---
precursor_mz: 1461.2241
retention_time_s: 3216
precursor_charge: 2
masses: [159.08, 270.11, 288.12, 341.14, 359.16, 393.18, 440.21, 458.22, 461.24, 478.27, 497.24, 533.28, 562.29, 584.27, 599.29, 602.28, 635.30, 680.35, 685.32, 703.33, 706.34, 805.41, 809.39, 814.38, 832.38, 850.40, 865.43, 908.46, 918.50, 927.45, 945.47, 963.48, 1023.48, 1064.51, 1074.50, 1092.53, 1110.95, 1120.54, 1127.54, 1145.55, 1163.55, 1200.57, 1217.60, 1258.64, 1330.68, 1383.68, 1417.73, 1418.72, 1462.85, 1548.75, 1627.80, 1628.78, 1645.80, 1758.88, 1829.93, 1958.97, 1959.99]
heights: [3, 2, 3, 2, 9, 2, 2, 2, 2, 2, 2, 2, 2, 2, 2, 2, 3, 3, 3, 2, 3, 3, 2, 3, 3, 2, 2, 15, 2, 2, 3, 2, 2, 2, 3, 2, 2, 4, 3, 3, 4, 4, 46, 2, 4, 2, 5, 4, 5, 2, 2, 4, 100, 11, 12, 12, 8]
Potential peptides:
1. GTEAVGSTFLEAIPMSLPPDVEFNRPF: firm
Formula: C133H201N31O41S
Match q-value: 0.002
Termini: one end was not made by the enzyme
Residues whose order the peaks leave open: G1-T2, G6-S7, N24-F27
Annotation:
| m/z | ion |
|---|---|
| 159.08 | b2 |
| 270.11 | b3-H2O |
| 288.12 | b3 |
| 341.14 | b4-H2O |
| 359.16 | b4 |
| 393.18 | int GSTF |
| 440.21 | b5-H2O |
| 458.22 | b5 |
| 461.24 | int FLEA |
| 497.24 | b6-H2O |
| 533.28 | y4 |
| 584.27 | b7-H2O |
| 602.28 | b7 |
| 680.35 | y5 |
| 685.32 | b8-H2O |
| 703.33 | b8 |
| 809.39 | y6 |
| 832.38 | b9-H2O |
| 850.40 | b9 |
| 908.46 | y7 |
| 945.47 | b10-H2O |
| 963.48 | b10 |
| 1023.48 | y8 |
| 1074.50 | b11-H2O |
| 1092.53 | b11 |
| 1120.54 | y9 |
| 1145.55 | b12-H2O |
| 1163.55 | b12 |
| 1200.57 | y10-NH3 |
| 1217.60 | y10 |
| 1258.64 | b13-H2O |
| 1330.68 | y11 |
| 1417.73 | y12 |
| 1548.75 | y13 |
| 1627.80 | y14-H2O |
| 1628.78 | y14-NH3 |
| 1645.80 | y14 |
| 1758.88 | y15 |
| 1829.93 | y16 |
| 1958.97 | y17 |

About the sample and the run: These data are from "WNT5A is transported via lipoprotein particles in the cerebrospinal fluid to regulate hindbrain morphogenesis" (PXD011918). The sample analysed here came from Rattus norvegicus. Proteomic analysis of co-immunoprecipitated proteins identifies partners of tagged WNT5A in conditioned medium of a choroid plexus-derived cell line. The study asks whether WNT5A travels with lipoprotein particles in the cerebrospinal fluid. Only one run is available, so no contrast is supported. Proteins were cut into peptides with trypsin. The data come from LTQ Orbitrap Elite.